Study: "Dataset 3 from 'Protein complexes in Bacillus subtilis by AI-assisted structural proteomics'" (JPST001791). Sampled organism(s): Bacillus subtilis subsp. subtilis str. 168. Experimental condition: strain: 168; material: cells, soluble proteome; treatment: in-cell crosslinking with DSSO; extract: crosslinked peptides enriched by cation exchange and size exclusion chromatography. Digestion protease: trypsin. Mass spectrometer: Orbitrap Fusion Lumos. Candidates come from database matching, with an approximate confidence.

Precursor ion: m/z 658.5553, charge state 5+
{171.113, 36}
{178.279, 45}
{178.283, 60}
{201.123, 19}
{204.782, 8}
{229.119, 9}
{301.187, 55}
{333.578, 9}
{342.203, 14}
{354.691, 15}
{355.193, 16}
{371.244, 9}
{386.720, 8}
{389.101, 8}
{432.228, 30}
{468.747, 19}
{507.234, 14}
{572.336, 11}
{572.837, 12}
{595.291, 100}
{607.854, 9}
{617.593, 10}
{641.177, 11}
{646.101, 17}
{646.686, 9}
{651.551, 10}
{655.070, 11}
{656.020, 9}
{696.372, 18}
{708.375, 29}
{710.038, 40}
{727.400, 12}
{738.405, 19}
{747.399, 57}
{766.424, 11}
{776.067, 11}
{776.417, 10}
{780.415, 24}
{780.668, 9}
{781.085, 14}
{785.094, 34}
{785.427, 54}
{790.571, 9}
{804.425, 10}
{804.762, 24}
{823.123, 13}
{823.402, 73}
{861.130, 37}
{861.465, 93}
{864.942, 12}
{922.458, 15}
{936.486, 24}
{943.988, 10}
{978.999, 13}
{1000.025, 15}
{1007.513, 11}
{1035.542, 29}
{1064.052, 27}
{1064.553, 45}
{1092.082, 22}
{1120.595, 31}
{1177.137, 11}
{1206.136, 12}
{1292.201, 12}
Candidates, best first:
#1 GIASSFQSALHILGEHHIDLILLDIYMPGK | 0.90
Theoretical neutral mass: 3287.7377 Da | Precursor error: +0.7 ppm | Intensity explained: 57% | From protein: Transcriptional regulatory protein MalR (malR, O05251) | Protein positions: 31-60 | Measured neutral mass: 3287.740 Da | Residues the ladder does not order: G1-I2, A3-L10, H11-D19, P28-K30
Peak identities: 301.187: y3; 432.228: y4; 595.291: y5; 708.375: y6; 354.691: y6²⁺; 823.402: y7; 936.486: y8; 468.747: y8²⁺; 776.417: y20³⁺; 171.113: b2; 1007.513: b19²⁺; 1064.052: b20²⁺; 1120.595: b21²⁺; 747.399: b21³⁺; 1177.137: b22²⁺; 785.094: b22³⁺; 861.130: b24³⁺; 201.123: int ID-CO; 229.119: int ID; 342.203: int IDL; 785.427: b22³⁺ M+1; 861.465: b24³⁺ M+1; 1064.553: b20²⁺ M+1